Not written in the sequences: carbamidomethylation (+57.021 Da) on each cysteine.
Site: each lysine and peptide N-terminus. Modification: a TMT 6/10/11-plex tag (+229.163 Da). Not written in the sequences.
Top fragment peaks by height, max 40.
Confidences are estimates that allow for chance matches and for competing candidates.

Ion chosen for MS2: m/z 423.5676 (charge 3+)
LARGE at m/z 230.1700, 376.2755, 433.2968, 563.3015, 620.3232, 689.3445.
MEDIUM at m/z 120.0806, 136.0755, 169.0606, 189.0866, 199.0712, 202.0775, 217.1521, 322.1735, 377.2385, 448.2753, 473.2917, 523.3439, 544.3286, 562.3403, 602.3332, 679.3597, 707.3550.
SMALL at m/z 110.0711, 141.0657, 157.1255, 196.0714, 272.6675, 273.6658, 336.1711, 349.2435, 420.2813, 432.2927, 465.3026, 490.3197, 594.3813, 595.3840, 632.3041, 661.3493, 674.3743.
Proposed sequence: FADGSEGK
How sure: 0.99
Mods: only the fixed ones | Chemical formula: C50[13C]8H91N11[15N]2O18 | Mass error: -0.3 ppm | Backbone bonds with an ion: 7 of 7 | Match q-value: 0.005 | Precursor neutral mass: 1267.681 Da | Order not fixed by the main ion series: none
Matched peaks:
120.0806  imm F
217.1521  y2++
230.1700  cleaved tag
272.6675  y3-H2O++
349.2435  a1
376.2755  y1
377.2385  b1
420.2813  a2
433.2968  y2
448.2753  b2
544.3286  y3-H2O
562.3403  y3
563.3015  b3
620.3232  b4
679.3597  a5
689.3445  b5-H2O
707.3550  b5

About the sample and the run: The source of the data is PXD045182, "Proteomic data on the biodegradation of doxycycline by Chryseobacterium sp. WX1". Biological source: Chryseobacterium sp. P567. Experimental condition: strain: WX1; material: cells; time: 24 h; medium: doxycycline degradation medium. Digested with trypsin. Acquired on Orbitrap Exploris 480 with HCD.